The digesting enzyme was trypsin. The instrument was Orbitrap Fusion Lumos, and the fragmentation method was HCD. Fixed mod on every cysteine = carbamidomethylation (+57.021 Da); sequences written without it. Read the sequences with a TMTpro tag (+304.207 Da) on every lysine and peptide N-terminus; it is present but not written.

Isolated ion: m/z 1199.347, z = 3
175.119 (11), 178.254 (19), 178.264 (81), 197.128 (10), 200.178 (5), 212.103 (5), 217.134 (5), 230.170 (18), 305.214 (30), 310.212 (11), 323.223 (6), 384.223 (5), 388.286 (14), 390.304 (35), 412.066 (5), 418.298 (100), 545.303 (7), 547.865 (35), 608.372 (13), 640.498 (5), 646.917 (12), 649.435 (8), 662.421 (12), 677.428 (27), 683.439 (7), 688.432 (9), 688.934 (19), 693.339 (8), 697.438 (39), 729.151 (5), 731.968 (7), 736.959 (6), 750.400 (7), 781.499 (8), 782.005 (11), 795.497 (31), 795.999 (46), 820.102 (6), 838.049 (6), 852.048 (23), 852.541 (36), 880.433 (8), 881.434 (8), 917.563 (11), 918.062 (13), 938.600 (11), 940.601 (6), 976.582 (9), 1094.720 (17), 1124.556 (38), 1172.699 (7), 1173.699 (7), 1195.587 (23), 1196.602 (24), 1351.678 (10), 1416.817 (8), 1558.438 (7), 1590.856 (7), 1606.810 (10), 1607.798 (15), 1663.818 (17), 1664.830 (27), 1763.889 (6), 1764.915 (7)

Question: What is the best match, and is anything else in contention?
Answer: LPFKPTTPVIMVGPGTGVAPFMGFIQER
Match probability: 90%

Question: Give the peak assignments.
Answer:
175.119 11 y1
178.254 19 unassigned
178.264 81 unassigned
197.128 10 int. PV
200.178 5 unassigned
212.103 5 int. GPG
217.134 5 unassigned
230.170 18 unassigned
305.214 30 cleaved tag
310.212 11 int. PVI
323.223 6 unassigned
384.223 5 unassigned
388.286 14 unassigned
390.304 35 a1
412.066 5 unassigned
418.298 100 b1
545.303 7 y4
547.865 35 b4²⁺
608.372 13 unassigned
640.498 5 unassigned
646.917 12 b6²⁺
649.435 8 unassigned
662.421 12 b3
677.428 27 int. PFK
683.439 7 unassigned
688.432 9 b7-H2O²⁺
688.934 19 unassigned
693.339 8 int. PFMGFI
697.438 39 b7²⁺
729.151 5 unassigned
731.968 7 unassigned
736.959 6 b8-H2O²⁺
750.400 7 unassigned
781.499 8 unassigned
782.005 11 unassigned
795.497 31 b9²⁺
795.999 46 b9²⁺ 13C
820.102 6 unassigned
838.049 6 unassigned
852.048 23 b10²⁺
852.541 36 unassigned
880.433 8 y7
881.434 8 y7 13C
917.563 11 b11²⁺
918.062 13 b11²⁺ 13C
938.600 11 unassigned
940.601 6 unassigned
976.582 9 int. PFKPTT
1094.720 17 b4
1124.556 38 y9
1172.699 7 unassigned
1173.699 7 unassigned
1195.587 23 y10
1196.602 24 unassigned
1351.678 10 y12
1416.817 8 unassigned
1558.438 7 unassigned
1590.856 7 unassigned
1606.810 10 y15
1607.798 15 unassigned
1663.818 17 y16
1664.830 27 y16 13C
1763.889 6 unassigned
1764.915 7 unassigned

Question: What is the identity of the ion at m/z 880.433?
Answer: For m/z 880.433, the assignment is y7: the last 7 residues (MGFIQER), charge 1+.